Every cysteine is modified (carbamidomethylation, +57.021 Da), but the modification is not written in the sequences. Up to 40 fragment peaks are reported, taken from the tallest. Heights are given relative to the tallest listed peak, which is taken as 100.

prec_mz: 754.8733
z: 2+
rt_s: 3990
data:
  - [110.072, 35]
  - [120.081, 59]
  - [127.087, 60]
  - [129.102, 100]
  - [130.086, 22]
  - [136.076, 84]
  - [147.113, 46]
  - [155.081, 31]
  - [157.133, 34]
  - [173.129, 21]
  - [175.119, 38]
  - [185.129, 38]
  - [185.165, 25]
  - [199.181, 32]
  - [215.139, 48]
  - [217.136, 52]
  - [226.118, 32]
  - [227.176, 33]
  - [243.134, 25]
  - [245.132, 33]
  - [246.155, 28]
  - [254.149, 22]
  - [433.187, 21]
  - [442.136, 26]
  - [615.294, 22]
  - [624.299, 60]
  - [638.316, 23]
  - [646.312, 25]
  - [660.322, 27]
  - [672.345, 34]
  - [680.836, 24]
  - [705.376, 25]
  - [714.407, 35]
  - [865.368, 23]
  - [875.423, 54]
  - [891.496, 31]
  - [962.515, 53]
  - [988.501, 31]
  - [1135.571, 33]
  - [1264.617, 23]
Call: MLEFINEGETVAR (99%)
Calculated monoisotopic mass: 1507.7341 Da; Precursor error: -1.3 ppm; Protein match: GYF domain-containing protein (DPMN_000703, A0A9D4MK93); Protein positions: 138-150; Stretches of unproven order: M1-L2, N6-V11
Assigned peaks: 624.299 -> y11-NH3++; 120.081 -> Imm-F; 875.423 -> y8; 217.136 -> a2; 175.119 -> y1; 245.132 -> b2; 1135.571 -> y10; 988.501 -> y9; 246.155 -> y2; 680.836 -> y12-NH3++; 1264.617 -> y11

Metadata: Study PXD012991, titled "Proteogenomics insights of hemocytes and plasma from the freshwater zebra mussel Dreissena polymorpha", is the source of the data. The biological material was derived from Dreissena polymorpha. The digestion used trypsin. The spectra were recorded on Q Exactive.